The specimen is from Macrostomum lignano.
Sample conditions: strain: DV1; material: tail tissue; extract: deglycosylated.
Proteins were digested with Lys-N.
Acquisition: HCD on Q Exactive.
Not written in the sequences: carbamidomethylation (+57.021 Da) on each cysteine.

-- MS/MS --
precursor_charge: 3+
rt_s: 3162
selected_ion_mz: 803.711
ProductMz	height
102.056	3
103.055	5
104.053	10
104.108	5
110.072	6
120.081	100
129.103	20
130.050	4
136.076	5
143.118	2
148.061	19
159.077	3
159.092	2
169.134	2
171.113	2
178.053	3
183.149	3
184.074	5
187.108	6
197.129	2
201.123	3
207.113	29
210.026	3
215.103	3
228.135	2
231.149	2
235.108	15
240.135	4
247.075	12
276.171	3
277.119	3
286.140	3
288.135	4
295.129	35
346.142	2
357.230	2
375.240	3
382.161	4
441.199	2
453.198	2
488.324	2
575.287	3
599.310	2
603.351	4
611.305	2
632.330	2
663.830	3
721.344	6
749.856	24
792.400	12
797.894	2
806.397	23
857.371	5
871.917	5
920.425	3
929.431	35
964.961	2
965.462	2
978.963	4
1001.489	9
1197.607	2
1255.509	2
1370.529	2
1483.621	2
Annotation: 148.061 [y1], 295.129 [y2], 382.161 [y3], 453.198 [y4], 276.171 [b2], 375.240 [b3], 488.324 [b4], 603.351 [b5], 1001.489 [b8], 1197.607 [b10], 599.310 [b10++], 663.830 [b11++], 721.344 [b12++], 749.856 [b13++], 806.397 [b14++], 871.917 [b15++], 929.431 [b16++], 978.963 [b17++], 130.050 [y1-H2O], 277.119 [y2-H2O], 357.230 [b3-H2O], 920.425 [b16-H2O++], 143.118 [int GI-CO], 159.077 [int AS], 169.134 [int PV-CO], 171.113 [int GI], 187.108 [int DV-CO], 197.129 [int PV], 207.113 [int SF-CO], 215.103 [int DV], 235.108 [int SF], 247.075 [int MD], 286.140 [int DGI], 346.142 [int MDV], 441.199 [int PVED], 611.305 [int PVEDGI], 102.056 [imm. E], 104.053 [imm. M], 110.072 [imm. H], 120.081 [imm. F]
Candidate peptides:
- KFVIDCTHPVEDGIMDVASFE - 50%
- KFVLDCTHPVEDGIMDVASFE - 50%
The I/L forms fit the peaks equally well.
Observed mass: 2408.111 Da